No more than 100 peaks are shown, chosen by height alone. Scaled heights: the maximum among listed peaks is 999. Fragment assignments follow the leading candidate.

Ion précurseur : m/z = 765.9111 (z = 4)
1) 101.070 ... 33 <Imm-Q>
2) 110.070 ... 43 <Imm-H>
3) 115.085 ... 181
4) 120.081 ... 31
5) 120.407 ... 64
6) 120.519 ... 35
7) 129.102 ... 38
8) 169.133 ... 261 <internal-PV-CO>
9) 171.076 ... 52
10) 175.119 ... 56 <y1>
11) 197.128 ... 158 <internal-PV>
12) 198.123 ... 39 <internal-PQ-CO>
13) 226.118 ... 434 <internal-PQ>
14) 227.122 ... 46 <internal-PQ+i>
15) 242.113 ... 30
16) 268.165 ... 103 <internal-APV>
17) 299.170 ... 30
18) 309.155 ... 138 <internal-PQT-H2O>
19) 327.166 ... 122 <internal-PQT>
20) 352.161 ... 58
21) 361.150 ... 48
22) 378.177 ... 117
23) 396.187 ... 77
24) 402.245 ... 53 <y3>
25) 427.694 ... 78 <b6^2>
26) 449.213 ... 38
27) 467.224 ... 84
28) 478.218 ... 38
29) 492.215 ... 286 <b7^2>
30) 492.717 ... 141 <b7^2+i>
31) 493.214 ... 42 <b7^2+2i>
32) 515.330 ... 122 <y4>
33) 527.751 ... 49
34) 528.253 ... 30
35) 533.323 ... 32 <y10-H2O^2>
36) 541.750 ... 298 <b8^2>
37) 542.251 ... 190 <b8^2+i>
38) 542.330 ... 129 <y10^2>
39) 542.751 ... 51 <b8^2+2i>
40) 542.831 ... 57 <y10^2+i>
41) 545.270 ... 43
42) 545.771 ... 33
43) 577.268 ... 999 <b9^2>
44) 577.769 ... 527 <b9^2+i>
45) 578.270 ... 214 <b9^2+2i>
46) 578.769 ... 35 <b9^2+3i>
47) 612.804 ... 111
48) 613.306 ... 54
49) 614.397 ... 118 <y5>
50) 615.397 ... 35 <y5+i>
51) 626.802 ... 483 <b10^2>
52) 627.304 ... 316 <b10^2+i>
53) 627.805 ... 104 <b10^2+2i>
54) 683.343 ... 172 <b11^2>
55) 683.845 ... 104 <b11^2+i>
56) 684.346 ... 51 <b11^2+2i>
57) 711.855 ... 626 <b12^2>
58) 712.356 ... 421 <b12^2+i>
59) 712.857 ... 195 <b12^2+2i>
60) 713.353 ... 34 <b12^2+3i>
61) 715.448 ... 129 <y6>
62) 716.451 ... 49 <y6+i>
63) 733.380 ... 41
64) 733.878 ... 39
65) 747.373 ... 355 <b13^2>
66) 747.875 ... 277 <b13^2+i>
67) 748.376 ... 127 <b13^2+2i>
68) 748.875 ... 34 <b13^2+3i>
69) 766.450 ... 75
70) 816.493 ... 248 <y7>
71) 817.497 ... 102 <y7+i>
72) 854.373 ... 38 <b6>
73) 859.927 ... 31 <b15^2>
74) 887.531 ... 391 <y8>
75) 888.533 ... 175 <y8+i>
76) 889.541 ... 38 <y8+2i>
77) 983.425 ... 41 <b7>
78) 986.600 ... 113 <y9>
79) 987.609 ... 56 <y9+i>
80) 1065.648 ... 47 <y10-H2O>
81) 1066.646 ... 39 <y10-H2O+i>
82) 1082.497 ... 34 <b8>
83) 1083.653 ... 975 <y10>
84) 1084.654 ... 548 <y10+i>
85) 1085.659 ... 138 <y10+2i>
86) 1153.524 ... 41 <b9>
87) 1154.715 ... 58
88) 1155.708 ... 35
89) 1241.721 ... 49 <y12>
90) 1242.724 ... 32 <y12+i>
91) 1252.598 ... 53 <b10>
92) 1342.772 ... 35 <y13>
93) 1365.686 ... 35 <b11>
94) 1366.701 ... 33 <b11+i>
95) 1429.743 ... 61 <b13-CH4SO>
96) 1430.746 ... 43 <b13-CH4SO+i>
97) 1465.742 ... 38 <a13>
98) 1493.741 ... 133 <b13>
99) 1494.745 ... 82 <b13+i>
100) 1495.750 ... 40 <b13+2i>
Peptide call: [Acetyl]-M[Oxidation]LREEHEVAVLGAPQTSAPVATTVINIR
ID confidence: firm, 99%
Lower-ranked matches: n/a
Precursor mass error: +2.6 ppm
Intensity explained: 89%
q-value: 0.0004
Measured neutral mass: 3059.615 Da
Order not shown by the fragments: M1-H6, P14-Q15, S17-A18, N26-I27

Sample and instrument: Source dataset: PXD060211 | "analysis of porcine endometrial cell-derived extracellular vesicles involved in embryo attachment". The sample was sourced from Sus scrofa domesticus. The sample: strain: primary endometrial cells; material: extracellular vesicles from cell culture medium; medium: DMEM without fetal bovine serum. The proteins underwent trypsin digestion. Instrument for these spectra: Q Exactive.